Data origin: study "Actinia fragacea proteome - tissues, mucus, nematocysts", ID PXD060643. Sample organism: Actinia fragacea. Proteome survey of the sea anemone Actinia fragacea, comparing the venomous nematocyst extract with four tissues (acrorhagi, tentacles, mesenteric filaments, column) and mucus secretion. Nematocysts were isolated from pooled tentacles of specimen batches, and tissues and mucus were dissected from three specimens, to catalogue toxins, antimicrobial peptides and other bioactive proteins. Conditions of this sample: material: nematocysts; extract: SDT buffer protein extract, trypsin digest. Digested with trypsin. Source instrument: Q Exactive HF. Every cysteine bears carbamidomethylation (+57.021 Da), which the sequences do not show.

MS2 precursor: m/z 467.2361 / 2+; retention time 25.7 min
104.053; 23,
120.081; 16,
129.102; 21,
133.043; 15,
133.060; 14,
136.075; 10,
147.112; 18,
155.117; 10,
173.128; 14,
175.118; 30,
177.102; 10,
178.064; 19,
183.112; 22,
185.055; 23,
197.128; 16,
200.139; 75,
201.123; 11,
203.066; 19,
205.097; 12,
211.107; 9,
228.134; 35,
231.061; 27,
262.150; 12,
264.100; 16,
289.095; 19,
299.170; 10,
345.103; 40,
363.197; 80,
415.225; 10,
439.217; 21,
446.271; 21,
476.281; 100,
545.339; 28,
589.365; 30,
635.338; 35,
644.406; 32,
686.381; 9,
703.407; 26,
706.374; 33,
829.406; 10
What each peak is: 175.12 = y1 +R, 262.15 = y2 +S, 363.20 = y3 +T, 476.28 = y4 +I, 589.37 = y5 +L, 703.41 = y6 +N, 231.06 = b2 +DD, 345.10 = b3 +N, 686.38 = y6-NH3, 203.07 = a2
Possible peptides:
1. DDNLITSR 0.99
Molecular formula: C37H64N12O16
Calculated monoisotopic mass: 932.4563 Da
Error: +1.4 ppm
Intensity explained: 38%
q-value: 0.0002
From protein: Protein/nucleic acid deglycase DJ-1-like (LOC116308103, A0A6P8J3W3)
Stretches of unproven order: none
Likely also present: NLAPVYEK [z=2] - 147.11 = y1, 228.13 = b2, 299.17 = b3, 439.22 = y3, 635.34 = y5, 706.37 = y6